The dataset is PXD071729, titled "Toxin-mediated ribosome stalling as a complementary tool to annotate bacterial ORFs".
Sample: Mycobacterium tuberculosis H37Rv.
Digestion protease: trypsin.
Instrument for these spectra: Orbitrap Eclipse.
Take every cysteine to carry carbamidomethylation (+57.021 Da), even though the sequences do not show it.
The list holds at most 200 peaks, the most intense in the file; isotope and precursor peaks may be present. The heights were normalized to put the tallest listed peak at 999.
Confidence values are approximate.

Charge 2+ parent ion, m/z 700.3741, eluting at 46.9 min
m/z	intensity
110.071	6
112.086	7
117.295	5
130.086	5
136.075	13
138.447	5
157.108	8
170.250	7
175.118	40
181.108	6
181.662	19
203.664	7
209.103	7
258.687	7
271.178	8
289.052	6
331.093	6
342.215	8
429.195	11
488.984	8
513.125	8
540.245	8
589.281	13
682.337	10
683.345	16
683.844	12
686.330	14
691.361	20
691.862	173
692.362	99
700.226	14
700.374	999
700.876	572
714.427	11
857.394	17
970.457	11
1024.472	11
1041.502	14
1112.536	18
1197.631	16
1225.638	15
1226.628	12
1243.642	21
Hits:
- RSNQAENGIAALR (99%)
Explained intensity: 92%
Cleavages seen: 7 of 12
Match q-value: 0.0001
Species: Mycobacterium tuberculosis
Neutral mass: 1398.734 Da
Fragment assignments: 112.09 is imm. R-NH3, 157.11 is y1-H2O, 175.12 is y1, 271.18 is y2-NH3, 342.22 is y3-NH3, 429.20 is b8++, 540.25 is b5-NH3, 686.33 is b6, 691.36 is p-H2O++, 691.86 is p-NH3++, 692.36 is p-NH3++ isotope, 700.37 is p++, 700.88 is p++ isotope, 714.43 is y7, 857.39 is b8, 970.46 is b9, 1024.47 is b10-NH3, 1041.50 is b10, 1112.54 is b11, 1197.63 is a12, 1225.64 is b12, 1243.64 is y12